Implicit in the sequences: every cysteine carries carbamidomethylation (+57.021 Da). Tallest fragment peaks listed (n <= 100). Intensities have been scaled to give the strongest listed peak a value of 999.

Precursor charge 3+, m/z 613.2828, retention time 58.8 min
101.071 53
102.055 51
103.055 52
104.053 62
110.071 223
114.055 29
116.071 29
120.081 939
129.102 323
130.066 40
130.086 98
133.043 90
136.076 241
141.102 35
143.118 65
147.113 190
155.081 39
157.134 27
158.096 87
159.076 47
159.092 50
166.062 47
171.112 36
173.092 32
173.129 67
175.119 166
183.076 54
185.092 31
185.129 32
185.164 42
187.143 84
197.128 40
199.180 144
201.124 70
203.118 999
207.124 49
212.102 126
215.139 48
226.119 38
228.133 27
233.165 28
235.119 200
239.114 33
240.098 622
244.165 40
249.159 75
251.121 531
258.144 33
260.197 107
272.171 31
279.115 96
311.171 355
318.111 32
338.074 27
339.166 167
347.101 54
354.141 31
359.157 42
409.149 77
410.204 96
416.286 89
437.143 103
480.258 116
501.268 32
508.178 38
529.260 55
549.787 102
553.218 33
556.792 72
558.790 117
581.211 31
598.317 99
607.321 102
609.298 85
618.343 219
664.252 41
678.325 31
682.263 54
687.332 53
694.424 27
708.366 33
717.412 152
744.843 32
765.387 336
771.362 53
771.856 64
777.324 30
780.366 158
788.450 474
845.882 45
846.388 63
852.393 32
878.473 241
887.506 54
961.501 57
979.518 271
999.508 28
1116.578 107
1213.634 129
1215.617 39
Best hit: FMADCPHTIGVEFGTR, 99%
Elemental formula: C80H120N22O24S2 | Calculated mass: 1836.8287 Da | Share of listed intensity explained: 40% | Bond coverage: 13 of 15 | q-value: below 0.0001 | Protein match: Ras-related protein Rab-14 (RAB14, P61106) | Location: 36-51 | Organism: Homo sapiens | Order not fixed by the main ion series: F13-T15
Identified fragments: 102.055 imm. E | 104.053 imm. M | 110.071 imm. H | 120.081 imm. F | 133.043 imm. C(cam) | 175.119 y1 | 251.121 a2 | 279.115 b2 | 318.111 int(MAD) | 347.101 int(ADC) | 480.258 y4 | 549.787 y10-H2O^2+ | 558.790 y10^2+ | 598.317 y11-H2O^2+ | 607.321 y11^2+ | 609.298 y5 | 678.325 y12-H2O^2+ | 687.332 y12^2+ | 708.366 y6 | 744.843 y13^2+ | 765.387 y7 | 771.362 y14-H2O^2+ | 771.856 y14-NH3^2+ | 780.366 y14^2+ | 845.882 y15^2+ | 846.388 y15^2+ 13C | 878.473 y8 | 961.501 y9-H2O | 979.518 y9 | 1116.578 y10 | 1213.634 y11

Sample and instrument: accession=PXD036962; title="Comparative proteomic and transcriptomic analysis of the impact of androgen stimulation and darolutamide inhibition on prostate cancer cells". Derived from Homo sapiens. Sample conditions: strain: VCaP; material: prostate cancer cell line. Proteolytic enzyme: trypsin. Instrument = Q Exactive Plus; fragmentation = HCD.